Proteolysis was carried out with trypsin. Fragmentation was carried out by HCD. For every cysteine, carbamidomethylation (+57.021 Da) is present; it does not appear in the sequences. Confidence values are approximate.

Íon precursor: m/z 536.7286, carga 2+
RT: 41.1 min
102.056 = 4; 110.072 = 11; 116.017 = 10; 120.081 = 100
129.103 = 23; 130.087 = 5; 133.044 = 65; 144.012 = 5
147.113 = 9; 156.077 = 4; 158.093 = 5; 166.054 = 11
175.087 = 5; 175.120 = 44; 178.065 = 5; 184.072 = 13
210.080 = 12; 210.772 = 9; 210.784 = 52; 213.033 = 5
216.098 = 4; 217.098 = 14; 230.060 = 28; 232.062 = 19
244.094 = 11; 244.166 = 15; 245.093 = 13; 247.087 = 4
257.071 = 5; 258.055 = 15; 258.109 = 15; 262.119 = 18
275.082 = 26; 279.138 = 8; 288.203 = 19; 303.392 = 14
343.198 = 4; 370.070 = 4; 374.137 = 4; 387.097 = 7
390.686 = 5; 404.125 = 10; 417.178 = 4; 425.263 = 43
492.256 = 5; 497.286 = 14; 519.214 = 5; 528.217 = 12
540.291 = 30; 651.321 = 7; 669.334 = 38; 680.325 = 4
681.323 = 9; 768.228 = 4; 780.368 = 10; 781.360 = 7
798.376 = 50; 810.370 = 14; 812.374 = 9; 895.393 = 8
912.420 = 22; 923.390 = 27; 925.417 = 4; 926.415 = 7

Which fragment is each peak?
102.056 -> imm(E); 110.072 -> imm(H); 133.044 -> a1; 158.093 -> y1-NH3; 175.120 -> y1; 216.098 -> internal-NE-CO; 244.094 -> internal-NE; 247.087 -> a2; 257.071 -> b2-H2O; 258.055 -> b2-NH3; 275.082 -> b2; 288.203 -> y2; 387.097 -> b3-NH3; 390.686 -> y6-H2O++; 404.125 -> b3; 425.263 -> y3; 528.217 -> precursor-NH3++; 540.291 -> y4; 651.321 -> y5-H2O; 669.334 -> y5; 768.228 -> b6-NH3; 780.368 -> y6-H2O; 798.376 -> y6; 895.393 -> y7-NH3; 912.420 -> y7

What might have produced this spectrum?
CNEEDHLR, 0.99

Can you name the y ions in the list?
y1, y2, y3, y4, y5, y6 and y7.

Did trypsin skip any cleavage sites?
None present.

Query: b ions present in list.
b2 and b3.

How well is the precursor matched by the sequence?
The calculated value is m/z 536.7275, and the resulting error is +2.1 ppm.